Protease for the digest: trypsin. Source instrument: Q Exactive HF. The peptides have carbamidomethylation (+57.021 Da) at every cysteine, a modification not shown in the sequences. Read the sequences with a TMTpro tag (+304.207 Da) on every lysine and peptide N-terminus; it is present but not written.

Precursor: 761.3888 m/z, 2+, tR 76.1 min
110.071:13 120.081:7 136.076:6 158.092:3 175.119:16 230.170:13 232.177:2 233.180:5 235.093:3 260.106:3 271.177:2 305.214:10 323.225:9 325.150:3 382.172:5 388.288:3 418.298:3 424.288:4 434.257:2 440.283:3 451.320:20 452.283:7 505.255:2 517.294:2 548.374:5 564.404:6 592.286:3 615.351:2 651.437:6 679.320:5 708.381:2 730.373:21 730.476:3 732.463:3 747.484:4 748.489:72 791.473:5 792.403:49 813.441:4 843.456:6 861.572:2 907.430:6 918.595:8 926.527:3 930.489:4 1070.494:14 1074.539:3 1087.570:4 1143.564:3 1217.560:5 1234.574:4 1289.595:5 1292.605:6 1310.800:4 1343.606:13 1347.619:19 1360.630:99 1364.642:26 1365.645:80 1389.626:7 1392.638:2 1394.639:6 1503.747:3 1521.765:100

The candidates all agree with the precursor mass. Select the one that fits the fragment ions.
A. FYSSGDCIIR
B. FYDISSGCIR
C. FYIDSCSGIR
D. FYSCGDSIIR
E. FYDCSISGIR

The peptide is FYDISSGCIR (B). Ion types: b and y; matched: 6 for A, 14 for B, 10 for C, 6 for D and 8 for E.

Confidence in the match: almost certain, 99%
Marked peaks:
120.081	immonium F
136.076	immonium Y
158.092	y1-NH3
175.119	y1
271.177	y2-NH3
305.214	cleaved tag
424.288	a1
452.283	b1
505.255	y4
592.286	y5
615.351	b2
679.320	y6
730.373	b3
792.403	y7
843.456	b4
907.430	y8
930.489	b5
1070.494	y9
1074.539	b7
1234.574	b8
1521.765	precursor